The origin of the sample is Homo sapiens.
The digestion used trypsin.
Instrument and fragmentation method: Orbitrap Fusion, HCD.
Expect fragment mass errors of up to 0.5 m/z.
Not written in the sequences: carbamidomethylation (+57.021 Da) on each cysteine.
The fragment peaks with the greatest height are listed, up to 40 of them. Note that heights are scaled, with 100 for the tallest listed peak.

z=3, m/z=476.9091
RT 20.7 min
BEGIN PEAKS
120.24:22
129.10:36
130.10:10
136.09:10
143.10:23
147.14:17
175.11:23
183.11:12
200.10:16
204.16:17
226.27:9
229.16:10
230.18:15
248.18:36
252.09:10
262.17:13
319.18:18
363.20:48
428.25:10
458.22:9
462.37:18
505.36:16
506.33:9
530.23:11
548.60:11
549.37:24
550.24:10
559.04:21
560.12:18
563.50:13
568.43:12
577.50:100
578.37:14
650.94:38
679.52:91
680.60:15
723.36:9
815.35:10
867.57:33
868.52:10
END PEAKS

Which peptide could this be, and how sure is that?
AGFGSK[Methyl]GSSSSVTSR (good, 90%)

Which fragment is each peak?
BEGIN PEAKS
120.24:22 Imm-F
129.10:36 b2
130.10:10 ?
136.09:10 ?
143.10:23 ?
147.14:17 ?
175.11:23 y1
183.11:12 ?
200.10:16 ?
204.16:17 ?
226.27:9 ?
229.16:10 ?
230.18:15 ?
248.18:36 a3
252.09:10 ?
262.17:13 y2
319.18:18 ?
363.20:48 y3
428.25:10 ?
458.22:9 ?
462.37:18 y4
505.36:16 y10++
506.33:9 ?
530.23:11 ?
548.60:11 ?
549.37:24 y5
550.24:10 y5 M+1
559.04:21 ?
560.12:18 ?
563.50:13 ?
568.43:12 y12-H2O++
577.50:100 y12++
578.37:14 ?
650.94:38 y13++
679.52:91 y14++
680.60:15 ?
723.36:9 y7
815.35:10 ?
867.57:33 y9
868.52:10 y9 M+1
END PEAKS